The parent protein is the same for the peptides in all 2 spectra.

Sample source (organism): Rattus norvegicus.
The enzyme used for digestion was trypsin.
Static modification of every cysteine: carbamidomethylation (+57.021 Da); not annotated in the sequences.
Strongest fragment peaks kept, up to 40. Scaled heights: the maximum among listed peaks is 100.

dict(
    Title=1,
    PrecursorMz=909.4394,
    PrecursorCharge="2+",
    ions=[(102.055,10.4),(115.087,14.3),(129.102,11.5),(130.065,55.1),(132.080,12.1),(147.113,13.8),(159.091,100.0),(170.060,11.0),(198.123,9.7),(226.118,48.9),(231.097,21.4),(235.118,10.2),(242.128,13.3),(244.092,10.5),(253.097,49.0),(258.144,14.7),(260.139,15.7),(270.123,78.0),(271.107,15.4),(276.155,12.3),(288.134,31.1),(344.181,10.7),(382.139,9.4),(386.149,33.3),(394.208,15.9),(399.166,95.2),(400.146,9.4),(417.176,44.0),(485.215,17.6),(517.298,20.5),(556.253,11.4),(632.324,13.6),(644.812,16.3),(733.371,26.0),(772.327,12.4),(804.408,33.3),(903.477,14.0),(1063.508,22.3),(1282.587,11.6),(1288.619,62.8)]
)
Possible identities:
- WTELPQCVATDQLEK, probability 0.99
What each peak is: 147.113 -> y1; 276.155 -> y2; 517.298 -> y4; 632.324 -> y5; 733.371 -> y6; 804.408 -> y7; 903.477 -> y8; 1063.508 -> y9; 1288.619 -> y11; 644.812 -> y11++; 288.134 -> b2; 417.176 -> b3; 129.102 -> y1-H2O; 258.144 -> y2-H2O; 270.123 -> b2-H2O; 399.166 -> b3-H2O; 260.139 -> a2; 198.123 -> PQ-CO internal; 226.118 -> PQ internal; 231.097 -> TE internal; 244.092 -> DQ internal; 344.181 -> TEL internal; 386.149 -> PQC internal; 485.215 -> PQCV internal; 556.253 -> PQCVA internal; 102.055 -> immonium E; 159.091 -> immonium W

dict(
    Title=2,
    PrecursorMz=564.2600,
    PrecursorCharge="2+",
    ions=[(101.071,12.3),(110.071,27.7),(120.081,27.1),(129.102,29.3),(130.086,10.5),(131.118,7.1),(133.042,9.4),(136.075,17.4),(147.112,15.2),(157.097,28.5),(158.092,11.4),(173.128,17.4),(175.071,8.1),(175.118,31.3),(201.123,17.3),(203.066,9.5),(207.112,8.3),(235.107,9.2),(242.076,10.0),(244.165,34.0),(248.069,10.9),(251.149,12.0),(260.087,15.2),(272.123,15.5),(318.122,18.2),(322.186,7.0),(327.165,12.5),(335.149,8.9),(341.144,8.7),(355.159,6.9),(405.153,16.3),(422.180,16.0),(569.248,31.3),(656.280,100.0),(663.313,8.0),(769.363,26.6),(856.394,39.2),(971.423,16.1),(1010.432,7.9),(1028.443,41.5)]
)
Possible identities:
- VGDSLSFSCR, probability 0.99
What each peak is: 175.118 -> y1; 335.149 -> y2; 422.180 -> y3; 569.248 -> y4; 656.280 -> y5; 769.363 -> y6; 856.394 -> y7; 971.423 -> y8; 1028.443 -> y9; 157.097 -> b2; 272.123 -> b3; 158.092 -> y1-NH3; 318.122 -> y2-NH3; 405.153 -> y3-NH3; 1010.432 -> y9-H2O; 341.144 -> b4-H2O; 129.102 -> a2; 173.128 -> SL-CO internal; 175.071 -> DS-CO internal; 201.123 -> SL internal; 203.066 -> DS internal; 207.112 -> SF-CO internal; 235.107 -> SF internal; 242.076 -> GDS-H2O internal; 248.069 -> SC internal; 260.087 -> GDS internal; 120.081 -> immonium F; 133.042 -> immonium C(cam)

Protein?
Complement factor H (Cfh, Q91YB6).

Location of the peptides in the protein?
VGDSLSFSCR (589-598), WTELPQCVATDQLEK (737-751).

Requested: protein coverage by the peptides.
2% of the sequence (25 out of 1236 residues).